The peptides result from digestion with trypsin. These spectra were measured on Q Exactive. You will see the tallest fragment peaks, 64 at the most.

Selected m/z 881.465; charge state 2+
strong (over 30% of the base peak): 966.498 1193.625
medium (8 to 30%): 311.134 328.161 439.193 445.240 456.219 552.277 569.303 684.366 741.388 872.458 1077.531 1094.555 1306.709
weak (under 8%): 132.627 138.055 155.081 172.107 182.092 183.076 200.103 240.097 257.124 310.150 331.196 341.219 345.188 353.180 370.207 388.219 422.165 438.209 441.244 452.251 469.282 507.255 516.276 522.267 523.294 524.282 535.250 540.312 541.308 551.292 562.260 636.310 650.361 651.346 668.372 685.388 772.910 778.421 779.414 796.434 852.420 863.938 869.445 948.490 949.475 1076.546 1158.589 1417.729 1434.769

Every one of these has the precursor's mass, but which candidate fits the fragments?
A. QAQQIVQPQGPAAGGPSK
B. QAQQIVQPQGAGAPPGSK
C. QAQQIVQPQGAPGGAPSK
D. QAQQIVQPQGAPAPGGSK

A
Matched b and y ion counts: 18 for A, 15 for B, 16 for C and 16 for D.

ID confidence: confident, 99%
Interpreted peaks: int. GP 155.081 | a2 172.107 | b2-18 182.092 | b2-17 183.076 | b2 200.103 | int. QQ 257.124 | b3-18 310.150 | b3-17 311.134 | b3 328.161 | y3 331.196 | int. QIV 341.219 | y4-18 370.207 | y4 388.219 | b4-18 438.209 | b4-17 439.193 | int. AQQI 441.244 | y5 445.240 | b4 456.219 | y6 516.276 | int. PQGPAA 522.267 | a5 541.308 | b5-18 551.292 | b5-17 552.277 | b5 569.303 | b6-18 650.361 | b6-17 651.346 | b6 668.372 | y8 684.366 | y9 741.388 | y16-18^2+ 772.910 | b7-18 778.421 | b7 796.434 | y10-17 852.420 | y10 869.445 | precursor-18^2+ 872.458 | y11-18 948.490 | y11-17 949.475 | y11 966.498 | y12-18 1076.546 | y12-17 1077.531 | y12 1094.555 | b11-17 1158.589 | y13 1193.625 | y14 1306.709 | y15-17 1417.729 | y15 1434.769